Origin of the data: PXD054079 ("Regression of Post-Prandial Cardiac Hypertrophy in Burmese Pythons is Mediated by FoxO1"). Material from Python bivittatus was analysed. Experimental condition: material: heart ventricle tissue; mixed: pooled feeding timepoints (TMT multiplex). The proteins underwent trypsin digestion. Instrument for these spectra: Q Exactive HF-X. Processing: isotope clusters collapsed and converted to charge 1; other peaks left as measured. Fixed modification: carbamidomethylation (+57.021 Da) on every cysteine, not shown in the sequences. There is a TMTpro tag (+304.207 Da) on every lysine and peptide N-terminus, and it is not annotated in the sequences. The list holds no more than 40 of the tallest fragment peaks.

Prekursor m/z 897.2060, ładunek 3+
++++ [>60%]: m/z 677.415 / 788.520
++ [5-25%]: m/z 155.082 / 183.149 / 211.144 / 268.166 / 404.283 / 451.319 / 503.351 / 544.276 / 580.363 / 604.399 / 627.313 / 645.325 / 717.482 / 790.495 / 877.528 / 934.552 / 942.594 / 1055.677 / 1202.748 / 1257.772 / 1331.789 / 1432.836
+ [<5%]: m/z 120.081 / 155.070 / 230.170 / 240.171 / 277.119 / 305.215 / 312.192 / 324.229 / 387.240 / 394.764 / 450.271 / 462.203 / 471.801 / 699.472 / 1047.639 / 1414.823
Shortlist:
* VVTIAPGLFETPLLGSLPEK | 99%
Monoisotopic mass: 2688.5963 Da | Intensity explained: 93% | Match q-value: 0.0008 | Taxon: Python bivittatus | Observed mass: 2688.596 Da
Assigned peaks: 120.081 = imm(F) | 155.082 = internal-PG | 183.149 = internal-PL-CO | 211.144 = internal-PL | 268.166 = internal-PGL | 277.119 = internal-FE | 305.215 = cleaved tag | 312.192 = internal-TPL | 324.229 = internal-PLL | 387.240 = y4-NH3(2+) | 404.283 = b1 | 451.319 = y1 | 503.351 = b2 | 544.276 = internal-PGLFE | 580.363 = y2 | 604.399 = b3 | 645.325 = internal-PGLFET | 677.415 = y3 | 699.472 = b4-H2O | 717.482 = b4 | 788.520 = b5 | 790.495 = y4 | 877.528 = y5 | 934.552 = y6 | 942.594 = b7 | 1047.639 = y7 | 1055.677 = b8 | 1202.748 = b9 | 1257.772 = y9 | 1331.789 = b10 | 1414.823 = b11-H2O | 1432.836 = b11